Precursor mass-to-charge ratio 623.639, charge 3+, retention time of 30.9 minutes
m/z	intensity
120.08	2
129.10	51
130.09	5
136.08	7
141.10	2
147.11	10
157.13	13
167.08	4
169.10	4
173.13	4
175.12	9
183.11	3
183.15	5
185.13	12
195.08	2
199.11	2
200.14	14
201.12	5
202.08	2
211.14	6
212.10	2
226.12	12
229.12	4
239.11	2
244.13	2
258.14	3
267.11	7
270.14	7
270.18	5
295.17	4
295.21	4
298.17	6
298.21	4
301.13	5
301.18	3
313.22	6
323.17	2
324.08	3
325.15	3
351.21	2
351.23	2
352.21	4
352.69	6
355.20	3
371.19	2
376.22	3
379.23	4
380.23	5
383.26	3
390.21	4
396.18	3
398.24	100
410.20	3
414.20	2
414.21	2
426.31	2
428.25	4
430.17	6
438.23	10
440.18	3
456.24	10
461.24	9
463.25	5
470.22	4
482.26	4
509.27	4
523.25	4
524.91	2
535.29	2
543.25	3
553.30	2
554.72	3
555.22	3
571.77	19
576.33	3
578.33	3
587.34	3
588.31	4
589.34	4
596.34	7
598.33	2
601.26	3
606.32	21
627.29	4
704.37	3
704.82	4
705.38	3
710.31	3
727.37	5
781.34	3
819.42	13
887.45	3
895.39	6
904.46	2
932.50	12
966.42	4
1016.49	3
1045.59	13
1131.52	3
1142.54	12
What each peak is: 136.08 = immonium Y | 157.13 = a2 | 175.12 = y1 | 185.13 = b2 | 295.17 = y5 2+ | 298.21 = b3 | 352.69 = y6 2+ | 390.21 = y3 | 410.20 = y7 2+ | 461.24 = y4 | 523.25 = y9 2+ | 571.77 = y10 2+ | 589.34 = y5 | 598.33 = b5 | 627.29 = y11-H2O 2+ | 704.37 = y6 | 704.82 = y12 2+ | 727.37 = b6 | 1142.54 = y10
Top candidate: ALLYHEPPEDDKASQR (high)
Mods: none; Chemical formula: C81H125N23O28; Theoretical neutral mass: 1867.9064 Da; Share of listed intensity explained: 20%; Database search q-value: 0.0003; Taxon: Mus musculus

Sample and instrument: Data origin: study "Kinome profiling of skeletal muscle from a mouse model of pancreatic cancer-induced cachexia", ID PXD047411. The sample analysed here came from Mus musculus. Conditions of this sample: strain: C57BL/6J; material: quadriceps muscle; extract: multiplexed kinase inhibitor bead enrichment. Protein digestion was performed with trypsin. Spectra were acquired by HCD fragmentation; the instrument was Q Exactive HF.